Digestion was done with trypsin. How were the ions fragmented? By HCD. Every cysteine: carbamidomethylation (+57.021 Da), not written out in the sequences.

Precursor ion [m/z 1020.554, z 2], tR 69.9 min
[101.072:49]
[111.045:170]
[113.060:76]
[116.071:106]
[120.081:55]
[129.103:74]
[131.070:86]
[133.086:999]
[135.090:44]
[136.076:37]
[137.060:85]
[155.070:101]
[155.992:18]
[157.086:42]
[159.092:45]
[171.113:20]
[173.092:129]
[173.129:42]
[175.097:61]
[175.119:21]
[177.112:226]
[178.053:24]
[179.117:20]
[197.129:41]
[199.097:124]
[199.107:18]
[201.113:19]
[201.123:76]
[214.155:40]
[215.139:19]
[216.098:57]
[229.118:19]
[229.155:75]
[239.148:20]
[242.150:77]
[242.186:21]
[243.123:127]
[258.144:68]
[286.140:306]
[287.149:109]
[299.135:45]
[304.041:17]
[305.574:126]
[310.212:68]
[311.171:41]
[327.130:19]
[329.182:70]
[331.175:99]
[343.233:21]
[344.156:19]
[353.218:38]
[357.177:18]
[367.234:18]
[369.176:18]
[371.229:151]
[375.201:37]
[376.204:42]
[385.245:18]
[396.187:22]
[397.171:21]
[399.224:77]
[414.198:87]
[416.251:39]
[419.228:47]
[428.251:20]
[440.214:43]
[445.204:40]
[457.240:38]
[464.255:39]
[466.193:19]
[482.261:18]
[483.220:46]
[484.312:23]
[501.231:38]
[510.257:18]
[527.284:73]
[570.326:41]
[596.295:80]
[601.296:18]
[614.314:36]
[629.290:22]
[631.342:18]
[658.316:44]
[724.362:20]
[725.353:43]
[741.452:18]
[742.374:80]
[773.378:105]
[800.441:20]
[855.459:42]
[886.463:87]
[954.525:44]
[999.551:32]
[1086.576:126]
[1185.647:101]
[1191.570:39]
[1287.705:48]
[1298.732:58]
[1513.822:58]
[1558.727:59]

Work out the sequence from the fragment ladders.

The precursor appears at m/z 1020.554 with charge 2+; its neutral mass is 2039.093 Da.

We read the y series from the C-terminus, starting from water plus a proton (19.018):
y1 116.071: +97.053 = P
y2 173.092: +57.021 = G
y? 445.204: +272.112 = a gap, left open
y? 773.378: +328.174 = a gap, left open
y? 886.463: +113.085 = L/I
y? 999.551: +113.088 = L/I
y? 1086.576: +87.025 = S
y? 1185.647: +99.071 = V
y? 1298.732: +113.085 = L/I
y? 1513.822: +215.090 = a gap (could be N + T, or Q + S, in either order)
Last y -> MH+ (whole peptide): 526.28 = a gap, left open

The b ions, taken from the N-terminus, build up from a proton (1.007):
b2 171.113: +170.106 = a gap (could be A + V, or G + L/I, in either order)
b3 286.140: +115.027 = D
b4 399.224: +113.084 = L/I
b5 527.284: +128.060 = Q
b6 614.314: +87.030 = S
b7 742.374: +128.060 = Q
b8 855.459: +113.085 = L/I
b9 954.525: +99.066 = V

Together the steps give (170.106 Da)DLQSQLVSLL(328.174 Da)(272.112 Da)GP, with each open stretch written as its mass. Leu and Ile weigh the same, so both are written L.

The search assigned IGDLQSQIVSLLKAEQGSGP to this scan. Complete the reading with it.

- IG: calculated 170.106, observed 170.106
- KAE: calculated 328.175, observed 328.174
- QGS: calculated 272.112, observed 272.112
The peptide's calculated mass is 2039.090 Da.

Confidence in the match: confident
Identified fragments: 286.140 b_3 | 371.229 a_4 | 173.092 y_2 | 1086.576 y_11 | 116.071 y_1 | 773.378 y_8 | 1185.647 y_12 | 414.198 GDLQ internal | 886.463 y_9 | 742.374 b_7 | 399.224 b_4 | 527.284 b_5 | 329.182 LQS internal | 258.144 a_3 | 1298.732 y_13 | 1513.822 y_15 | 101.072 Q immonium | 299.135 y_4-H2O | 954.525 b_9 | 725.353 b_7-NH3 | 855.459 b_8 | 311.171 LQS-H2O internal | 445.204 y_5 | 457.240 LQSQ internal | 614.314 b_6 | 999.551 y_10 | 428.251 SQIV internal | 171.113 b_2 | 724.362 b_7-H2O | 344.156 QSQ internal | 510.257 b_5-NH3 | 357.177 DLQ internal